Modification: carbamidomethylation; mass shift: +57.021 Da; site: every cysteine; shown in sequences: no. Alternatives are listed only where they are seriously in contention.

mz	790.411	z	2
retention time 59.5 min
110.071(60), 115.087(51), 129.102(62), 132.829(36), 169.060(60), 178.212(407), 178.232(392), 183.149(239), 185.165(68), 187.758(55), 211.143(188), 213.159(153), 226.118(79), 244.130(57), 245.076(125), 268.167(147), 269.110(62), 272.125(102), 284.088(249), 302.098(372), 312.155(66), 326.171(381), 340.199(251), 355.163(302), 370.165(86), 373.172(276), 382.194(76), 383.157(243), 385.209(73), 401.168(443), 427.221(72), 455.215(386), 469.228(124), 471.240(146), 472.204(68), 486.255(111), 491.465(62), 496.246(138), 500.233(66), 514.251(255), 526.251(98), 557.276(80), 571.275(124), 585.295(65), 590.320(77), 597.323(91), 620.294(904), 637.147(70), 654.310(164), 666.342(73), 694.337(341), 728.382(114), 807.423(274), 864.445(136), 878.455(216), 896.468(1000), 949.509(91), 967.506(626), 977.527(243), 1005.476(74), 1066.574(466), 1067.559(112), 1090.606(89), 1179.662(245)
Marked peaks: y3+ +HLA at 340.199; y4+ +M at 471.240; y7+ +GSI at 728.382; y9+ +PA at 896.468; y10+ +A at 967.506; y11+ +V at 1066.574; y12+ +I at 1179.662; b3+ +EGD at 302.098; b4+ +V at 401.168; b5+ +I at 514.251; y9-H2O+ at 878.455; b2-H2O+ at 169.060; b3-H2O+ at 284.088; b4-H2O+ at 383.157; b5-H2O+ at 496.246; b7-H2O+ at 666.342; a4+ at 373.172; a5+ at 486.255; internal VI-CO at 185.165; internal VI at 213.159; internal PAG at 226.118; internal VAP at 268.167; internal MH at 269.110; internal GDV at 272.125; internal IMH at 382.194; internal GDVI at 385.209; internal SIMH at 469.228; internal PAGSIM at 557.276; imm. H at 110.071
Ranked matches:
* EGDVIVAPAGSIMHLA [0.99]
Mods: none
Explained intensity: 51%
Cleavages seen: 8 of 15
Source protein: Cupin type-1 domain-containing protein (LOC123446973, A0A8I6X8S0)
Protein positions: 268-283
Order not fixed by the main ion series: E1-D3, P8-A9, G10-I12, H14-A16

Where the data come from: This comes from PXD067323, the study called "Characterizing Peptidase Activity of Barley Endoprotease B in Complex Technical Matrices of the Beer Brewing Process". Organisms in this study: Hordeum vulgare subsp. vulgare and Komagataella phaffii. Protease treatment was omitted before the peptides were measured. Run on Orbitrap Fusion Lumos, fragmented with HCD.